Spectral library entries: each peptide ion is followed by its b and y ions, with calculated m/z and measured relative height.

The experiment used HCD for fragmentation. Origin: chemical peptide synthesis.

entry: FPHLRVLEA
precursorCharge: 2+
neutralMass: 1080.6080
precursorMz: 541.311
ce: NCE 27
mz: [992.568,934.547,863.525,837.494,750.441,700.435,651.373,587.351,496.787,495.271,467.777,432.266,419.251,382.187,375.724,332.182,326.190,245.128,219.098]
intensity: [5,18,26,149,13,79,6,37,92,6,255,49,1000,29,10,6,5,44,11]
label: ["b8","y8","b7","y7","b6","y6","b5","y5","b8++","b4","y8++","b7++","y7++","b3","b6++","y3","b5++","b2","y2"]

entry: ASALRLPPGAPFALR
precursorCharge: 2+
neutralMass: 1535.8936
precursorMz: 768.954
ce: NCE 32
mz: [1362.789,1249.705,1038.609,934.547,925.525,828.473,689.919,612.383,499.299,463.266,230.114,175.119]
intensity: [175,162,355,301,1000,96,104,197,390,68,47,492]
label: ["b14","b13","y10","b10","y9","y8","y13++","b6","b5","y9++","b3","y1"]

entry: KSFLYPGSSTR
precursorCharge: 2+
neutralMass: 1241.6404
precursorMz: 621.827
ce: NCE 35
mz: [1114.553,1027.521,880.456,880.452,767.368,639.350,604.305,507.252,476.287,450.231,384.188,363.203,363.199,302.656,276.167,216.134,175.119]
intensity: [292,199,206,206,423,64,1000,49,49,12,15,50,50,30,14,62,68]
label: ["y10","y9","b8","y8","y7","b5","y6","y5","b4","y4","y7++","b3","y3","y6++","y2","b2","y1"]

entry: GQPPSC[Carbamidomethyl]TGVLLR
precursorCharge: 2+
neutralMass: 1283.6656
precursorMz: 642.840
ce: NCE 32
mz: [1099.593,1002.540,905.487,818.455,658.425,557.377,550.300,501.774,401.287,288.203,186.087,175.119]
intensity: [199,153,76,32,30,24,1000,170,7,6,78,54]
label: ["y10","y9","y8","y7","y6","y5","y10++","y9++","y3","y2","b2","y1"]

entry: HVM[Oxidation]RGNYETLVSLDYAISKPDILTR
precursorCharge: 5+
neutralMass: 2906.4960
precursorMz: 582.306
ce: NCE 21
mz: [933.446,929.541,897.928,845.972,816.396,796.438,758.882,752.922,714.414,702.340,696.380,689.339,660.328,658.824,638.867,622.633,609.290,598.954,557.335,552.748,544.600,540.271,531.294,521.816,502.284,468.563,465.274,464.589,439.552,426.247,421.758,389.251,371.892,368.835,357.711,175.119]
intensity: [44,49,46,68,547,440,57,146,146,518,1000,46,80,709,703,22,948,31,967,375,43,30,68,747,54,105,242,47,41,166,72,22,17,15,28,17]
label: ["b16++","y8","b15++","y15++","b14++","y14++","b13++","y13++","y6","b12++","y12++","b18+++","b17+++","b11++","y11++","b16+++","b10++","b15+++","y10++","b9++","b14+++","b4","y14+++","y9++","y13+++","b12+++","y8++","y12+++","b11+++","y11+++","y7++","y3","y10+++","b9+++","y6++","y1"]

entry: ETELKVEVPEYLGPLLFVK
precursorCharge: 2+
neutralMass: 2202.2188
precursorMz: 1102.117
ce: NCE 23
mz: [1602.914,1503.846,1430.741,1374.803,1275.735,1037.595,1029.064,979.530,928.499,922.550,866.008,829.430,773.492,700.388,601.319,473.224,393.250,360.140,246.181]
intensity: [67,165,43,147,940,110,99,34,1000,115,121,258,114,328,132,117,39,113,31]
label: ["y14","y13","b12","y12","y11","y18++","b18++","b17++","b8","y16++","y15++","b7","y7","b6","b5","b4","y3","b3","y2"]

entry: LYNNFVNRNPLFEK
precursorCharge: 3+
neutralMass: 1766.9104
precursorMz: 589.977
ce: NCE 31
mz: [1232.617,1135.564,1116.616,1017.548,903.505,827.920,747.404,746.888,746.389,689.367,652.309,633.361,632.346,616.812,558.812,509.277,452.256,423.224,391.198,317.184,277.155,276.155,147.113]
intensity: [32,9,33,38,7,546,202,819,1000,150,7,89,103,6,87,36,7,140,10,6,125,99,95]
label: ["b10","b9","y9","y8","y7","y13++","y6","b12++","y12++","y11++","b5","y5","y10++","b10++","y9++","y8++","y7++","y3","b3","y5++","b2","y2","y1"]

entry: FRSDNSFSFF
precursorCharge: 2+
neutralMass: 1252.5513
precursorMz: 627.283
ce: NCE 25
mz: [1088.480,941.411,854.379,707.311,620.279,547.255,544.743,506.236,471.209,427.693,400.187,354.159,313.155,304.177,166.086]
intensity: [447,1000,452,125,55,16,47,27,88,30,79,9,626,22,375]
label: ["b9","b8","b7","b6","b5","y4","b9++","b4","b8++","b7++","y3","b6++","y2","b2","y1"]